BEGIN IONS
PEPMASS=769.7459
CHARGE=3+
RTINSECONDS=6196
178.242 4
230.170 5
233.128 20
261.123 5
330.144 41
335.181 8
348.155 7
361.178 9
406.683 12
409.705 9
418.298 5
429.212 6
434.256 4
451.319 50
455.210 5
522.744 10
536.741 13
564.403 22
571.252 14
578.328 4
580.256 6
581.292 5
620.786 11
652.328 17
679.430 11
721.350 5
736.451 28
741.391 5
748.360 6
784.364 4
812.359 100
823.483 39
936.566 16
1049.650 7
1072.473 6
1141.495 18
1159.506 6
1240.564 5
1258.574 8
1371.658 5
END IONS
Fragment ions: y1 = 451.319, y2 = 564.403, y3 = 679.430, y4 = 736.451, y5 = 823.483, y6 = 936.566, y7 = 1049.650, b1 = 434.256, b2 = 581.292, b3 = 652.328, b4 = 812.359, b6 = 1072.473, b7 = 1159.506, b8 = 1258.574, b9 = 1371.658, b4-64 = 748.360, b7-18 = 1141.495, b8-18 = 1240.564, a4 = 784.364, int(PY-28) = 233.128, int(PY) = 261.123, int(PYS-18) = 330.144, int(PYS) = 348.155
Candidates:
1. [TMTpro]-EM[Oxidation]AC[Carbamidomethyl]PYSVLISGDIK[TMTpro], probability 0.99
Mods: a TMTpro tag on the N-terminus, oxidation on M2, carbamidomethylation on C4 and a TMTpro tag on K15
Elemental formula: C89[13C]14H169N19[15N]4O31S2
Bonds covered: 13 of 14
Stretches of unproven order: P5-Y6

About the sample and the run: Sample organism: Homo sapiens. Experimental condition: strain: GSC456; material: glioblastoma stem cells; health: glioblastoma; fraction: 04. Proteolysis: trypsin. Spectra from Orbitrap Fusion Lumos, fragmentation method HCD.